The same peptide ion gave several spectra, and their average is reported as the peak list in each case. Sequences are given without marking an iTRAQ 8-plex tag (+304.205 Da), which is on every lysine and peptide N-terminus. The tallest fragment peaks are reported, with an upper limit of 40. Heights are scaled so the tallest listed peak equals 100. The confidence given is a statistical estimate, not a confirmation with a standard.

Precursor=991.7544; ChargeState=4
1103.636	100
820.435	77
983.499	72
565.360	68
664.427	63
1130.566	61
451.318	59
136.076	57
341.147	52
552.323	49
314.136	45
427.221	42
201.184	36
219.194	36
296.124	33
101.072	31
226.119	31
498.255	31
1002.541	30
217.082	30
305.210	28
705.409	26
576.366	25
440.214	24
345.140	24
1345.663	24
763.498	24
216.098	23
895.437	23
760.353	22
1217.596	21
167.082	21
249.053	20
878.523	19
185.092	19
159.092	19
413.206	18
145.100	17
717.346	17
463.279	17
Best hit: SALEDYFSQSEQVLPSELAFDEAPQDVVNK - high, 90%
Monoisotopic mass: 3962.9887 Da
Matched intensity: 83%
Protein: HTH-type transcriptional regulator RpiR (rpiR, P0ACS7)
Residues whose order the peaks leave open: S1-A2, S10-A23, P24-Q25
Labelled peaks: imm(Q) 101.072, imm(Y) 136.076, PS-H2O internal 167.082, PS internal 185.092, SQ internal 216.098, SE internal 217.082, PQ internal 226.119, PSE-H2O internal 296.124, tag ion 305.210, PSE internal 314.136, PQD internal 341.147, QSE internal 345.140, LPSE internal 427.221, PQDV internal 440.214, y1+ 451.318, b2+ 463.279, PSELA internal 498.255, y7++ 552.323, y2+ 565.360, b3+ 576.366, y3+ 664.427, b4+ 705.409, y4+ 763.498, b5+ 820.435, y5+ 878.523, b6+ 983.499, y7+ 1103.636, b7+ 1130.566, b8+ 1217.596, b9+ 1345.663

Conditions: The sample was sourced from Escherichia coli. Fragmentation used: HCD.